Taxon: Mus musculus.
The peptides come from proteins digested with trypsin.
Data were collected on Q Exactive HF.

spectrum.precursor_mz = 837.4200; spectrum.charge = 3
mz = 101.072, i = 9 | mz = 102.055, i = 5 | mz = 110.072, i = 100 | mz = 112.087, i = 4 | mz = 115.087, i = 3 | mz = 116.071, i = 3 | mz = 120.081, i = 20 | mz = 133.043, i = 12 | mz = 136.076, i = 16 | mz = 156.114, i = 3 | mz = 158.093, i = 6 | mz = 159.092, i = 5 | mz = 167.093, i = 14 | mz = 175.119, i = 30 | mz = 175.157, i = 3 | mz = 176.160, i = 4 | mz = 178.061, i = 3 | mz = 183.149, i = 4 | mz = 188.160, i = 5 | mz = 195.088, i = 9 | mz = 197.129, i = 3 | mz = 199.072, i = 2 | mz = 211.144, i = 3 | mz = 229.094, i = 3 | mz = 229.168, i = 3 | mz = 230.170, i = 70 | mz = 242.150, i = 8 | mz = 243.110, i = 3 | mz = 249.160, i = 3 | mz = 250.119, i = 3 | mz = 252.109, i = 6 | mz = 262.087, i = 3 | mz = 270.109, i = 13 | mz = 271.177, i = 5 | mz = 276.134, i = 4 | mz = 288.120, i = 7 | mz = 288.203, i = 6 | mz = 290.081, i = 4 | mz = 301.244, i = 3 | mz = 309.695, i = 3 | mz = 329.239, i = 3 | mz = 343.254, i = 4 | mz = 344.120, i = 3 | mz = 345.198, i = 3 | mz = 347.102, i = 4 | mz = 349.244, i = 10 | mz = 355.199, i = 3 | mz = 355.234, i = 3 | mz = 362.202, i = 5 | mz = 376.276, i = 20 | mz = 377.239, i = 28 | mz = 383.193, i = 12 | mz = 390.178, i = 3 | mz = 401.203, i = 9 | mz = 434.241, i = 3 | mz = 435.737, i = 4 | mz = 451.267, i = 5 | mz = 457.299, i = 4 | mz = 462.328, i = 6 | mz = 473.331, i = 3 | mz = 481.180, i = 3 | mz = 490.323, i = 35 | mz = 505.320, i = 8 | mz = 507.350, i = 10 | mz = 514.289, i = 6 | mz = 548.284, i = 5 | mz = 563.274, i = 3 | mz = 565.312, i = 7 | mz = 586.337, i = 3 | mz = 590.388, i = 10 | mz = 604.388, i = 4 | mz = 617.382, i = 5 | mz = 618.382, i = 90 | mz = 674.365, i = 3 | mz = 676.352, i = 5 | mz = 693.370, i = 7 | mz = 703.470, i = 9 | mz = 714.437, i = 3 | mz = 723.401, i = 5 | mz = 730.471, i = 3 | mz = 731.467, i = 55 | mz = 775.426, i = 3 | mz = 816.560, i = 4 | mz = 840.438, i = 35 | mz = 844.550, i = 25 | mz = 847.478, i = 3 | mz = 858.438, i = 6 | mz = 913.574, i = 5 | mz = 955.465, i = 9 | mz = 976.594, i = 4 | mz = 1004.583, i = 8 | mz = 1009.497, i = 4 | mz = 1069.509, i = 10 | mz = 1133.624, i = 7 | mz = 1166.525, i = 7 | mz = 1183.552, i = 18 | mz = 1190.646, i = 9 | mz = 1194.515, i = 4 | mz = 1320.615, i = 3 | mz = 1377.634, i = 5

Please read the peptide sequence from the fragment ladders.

Taking the precursor at m/z 837.4200 with its charge of 3+, we get a neutral mass of 2509.238 Da.

Starting from water plus a proton (19.018), the y series reads from the C-terminus:
y1 175.119: +156.101 = R
y2 288.203: +113.084 = L/I
y3 451.267: +163.064 = Y
y4 565.312: +114.045 = N
y5 693.370: +128.058 = Q
y6 840.438: +147.068 = F
y7 955.465: +115.027 = D
y8 1069.509: +114.044 = N
y9 1183.552: +114.043 = N
y10 1320.615: +137.063 = H
y11 1377.634: +57.019 = G
From the final y ion to the full peptide (MH+): 1132.61 = a stretch that the mass alone does not identify

b ladder from the N-terminus, baseline proton = 1.007:
b1 377.239: +376.232 = F with the terminal +229.16
b2 490.323: +113.084 = L/I
b3 618.382: +128.059 = Q
b4 731.467: +113.085 = L/I
b5 844.550: +113.083 = L/I
b6 1004.583: +160.033 = C(+57.02)
b7 1133.624: +129.041 = E
b8 1190.646: +57.022 = G

Result: (tmt)-FLQLLC(cam)EGHNNDFQNYLR, 2509.238 Da (calculated). The masses do not tell L from I, so that choice is not read from the ladders.

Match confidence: 0.99
Peak assignments: {"y1+": 175.12, "y2+": 288.20, "y3+": 451.27, "y4+": 565.31, "y5+": 693.37, "y6+": 840.44, "y7+": 955.47, "y8+": 1069.51, "y9+": 1183.55, "y10+": 1320.62, "y11+": 1377.63, "b1+": 377.24, "b2+": 490.32, "b3+": 618.38, "b4+": 731.47, "b5+": 844.55, "b6+": 1004.58, "b7+": 1133.62, "b8+": 1190.65, "y1-NH3+": 158.09, "y2-NH3+": 271.18, "y3-NH3+": 434.24, "y4-NH3+": 548.28, "y9-NH3+": 1166.53, "b4-NH3+": 714.44, "a1+": 349.24, "a2+": 462.33, "a3+": 590.39, "a4+": 703.47, "a5+": 816.56, "internal GH-CO": 167.09, "internal GH": 195.09, "internal NN": 229.09, "internal LQ": 242.15, "internal QN": 243.11, "internal HN": 252.11, "internal C(cam)E-CO": 262.09, "internal FQ": 276.13, "internal C(cam)E": 290.08, "internal NND": 344.12, "internal C(cam)EG": 347.10, "internal LQL": 355.23, "internal FQN": 390.18, "internal HNND": 481.18, "imm. Q": 101.07, "imm. E": 102.06, "imm. H": 110.07, "imm. R-NH3": 112.09, "imm. F": 120.08, "imm. C(cam)": 133.04, "imm. Y": 136.08, "whole tag": 230.17}